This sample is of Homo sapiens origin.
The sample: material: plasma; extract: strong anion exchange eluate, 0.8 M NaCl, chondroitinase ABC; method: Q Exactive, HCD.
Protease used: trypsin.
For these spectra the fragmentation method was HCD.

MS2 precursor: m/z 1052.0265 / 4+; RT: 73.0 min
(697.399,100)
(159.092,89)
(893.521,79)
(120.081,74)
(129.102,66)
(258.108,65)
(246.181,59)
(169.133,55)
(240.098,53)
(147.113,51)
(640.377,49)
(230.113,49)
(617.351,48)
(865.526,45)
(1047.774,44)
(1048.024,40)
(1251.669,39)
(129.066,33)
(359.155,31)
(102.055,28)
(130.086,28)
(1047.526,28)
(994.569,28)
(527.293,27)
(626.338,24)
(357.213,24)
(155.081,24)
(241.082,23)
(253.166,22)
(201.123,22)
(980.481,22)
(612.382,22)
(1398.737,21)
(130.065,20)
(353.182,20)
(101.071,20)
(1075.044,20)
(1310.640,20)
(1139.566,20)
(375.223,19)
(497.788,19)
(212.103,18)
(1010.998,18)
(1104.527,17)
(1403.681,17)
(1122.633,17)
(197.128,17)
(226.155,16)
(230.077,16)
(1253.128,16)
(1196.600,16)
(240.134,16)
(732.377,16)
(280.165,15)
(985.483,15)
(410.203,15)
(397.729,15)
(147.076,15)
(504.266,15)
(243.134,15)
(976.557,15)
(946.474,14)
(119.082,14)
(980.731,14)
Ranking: {"LREQLGPVTQEFWDNLEKETEGLRQEMSKDLEEVK isolated at M+1": "90%"}
Modified residues: none | Chemical formula: C182H291N49O63S | Calculated monoisotopic mass: 4203.0794 Da | Intensity explained: 87% | From protein: Apolipoprotein A-I (APOA1, P02647) | Taxon: Homo sapiens | Observed mass: 4204.077 Da (M+1 peak) | Residues whose order the peaks leave open: L1-Q4, N15-L16, T20-K29
Peak assignments: 147.113 (y1 +K), 246.181 (y2 +V), 375.223 (y3 +E), 504.266 (y4 +E), 617.351 (y5 +L), 732.377 (y6 +D), 946.474 (y16(2+)), 1010.998 (y17(2+) +E), 1075.044 (y18(2+) +K), 1139.566 (y19(2+) +E), 1253.128 (y21(2+) +NL), 1310.640 (y22(2+) +D), 1403.681 (y23(2+) +W), 1104.527 (y27(3+)), 527.293 (b4), 640.377 (b5 +L), 697.399 (b6 +G), 397.729 (b7(2+) +P), 893.521 (b8 +V), 994.569 (b9 +T), 497.788 (b9(2+)), 1122.633 (b10 +Q), 1251.669 (b11 +E), 626.338 (b11(2+)), 1398.737 (b12 +F), 129.102 (y1-18), 130.086 (y1-17), 357.213 (y3-18), 253.166 (b2-17), 976.557 (b9-18), 612.382 (a5), 865.526 (a8), 1047.526 (prec-17(4+)), 155.081 (int. GP), 169.133 (int. PV-28), 197.128 (int. PV), 201.123 (int. VT), 212.103 (int. TQ-18), 230.077 (int. DN), 230.113 (int. TQ), 240.098 (int. EQ-18), 243.134 (int. LE), 258.108 (int. EQ), 359.155 (int. TQE), 101.071 (imm. Q), 102.055 (imm. E), 120.081 (imm. F), 159.092 (imm. W), 1047.774 (prec-17(4+) 13C), 1048.024 (prec-17(4+) 13C2)